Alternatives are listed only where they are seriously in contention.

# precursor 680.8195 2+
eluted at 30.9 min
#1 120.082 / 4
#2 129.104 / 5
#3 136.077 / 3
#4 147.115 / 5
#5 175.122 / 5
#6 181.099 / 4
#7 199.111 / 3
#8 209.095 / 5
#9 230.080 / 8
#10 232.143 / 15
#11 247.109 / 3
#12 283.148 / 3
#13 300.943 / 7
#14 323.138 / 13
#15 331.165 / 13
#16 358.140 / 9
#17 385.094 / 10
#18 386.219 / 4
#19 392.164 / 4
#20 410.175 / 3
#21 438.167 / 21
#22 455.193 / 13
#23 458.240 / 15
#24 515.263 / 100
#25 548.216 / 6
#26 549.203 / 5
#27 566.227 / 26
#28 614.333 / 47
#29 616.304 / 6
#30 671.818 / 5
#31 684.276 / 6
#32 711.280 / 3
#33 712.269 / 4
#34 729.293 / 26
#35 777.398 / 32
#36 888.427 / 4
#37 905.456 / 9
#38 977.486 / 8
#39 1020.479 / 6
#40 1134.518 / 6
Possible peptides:
1. EPNDQYVGPEGR	99%
Error: +13.9 ppm | Matched intensity: 79% | Residues whose order the peaks leave open: P9-E10
Marked peaks: imm Y at 136.077; y1 at 175.122; a2 at 199.111; b2-H2O at 209.095; internal ND at 230.080; y2 at 232.143; b3-H2O at 323.138; internal NDQ at 358.140; b4-H2O at 438.167; internal PNDQ at 455.193; y4 at 458.240; y5 at 515.263; b5-H2O at 566.227; y6 at 614.333; y11++ at 616.304; prec-H2O++ at 671.818; b6-H2O at 729.293; y7 at 777.398; y8-NH3 at 888.427; y8 at 905.456; y9 at 1020.479; y10 at 1134.518

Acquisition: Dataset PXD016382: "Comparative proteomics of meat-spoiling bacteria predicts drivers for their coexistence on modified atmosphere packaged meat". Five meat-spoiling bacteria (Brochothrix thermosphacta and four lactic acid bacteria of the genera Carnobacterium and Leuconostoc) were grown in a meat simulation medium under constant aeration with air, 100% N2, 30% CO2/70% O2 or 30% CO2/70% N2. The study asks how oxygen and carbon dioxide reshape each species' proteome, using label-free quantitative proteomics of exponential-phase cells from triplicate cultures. Recorded for this sample: material: bacterial cells; medium: meat simulation medium; time: exponential growth phase. The protease here was trypsin. Instrument used: Q Exactive HF-X. Fragmentation used: HCD.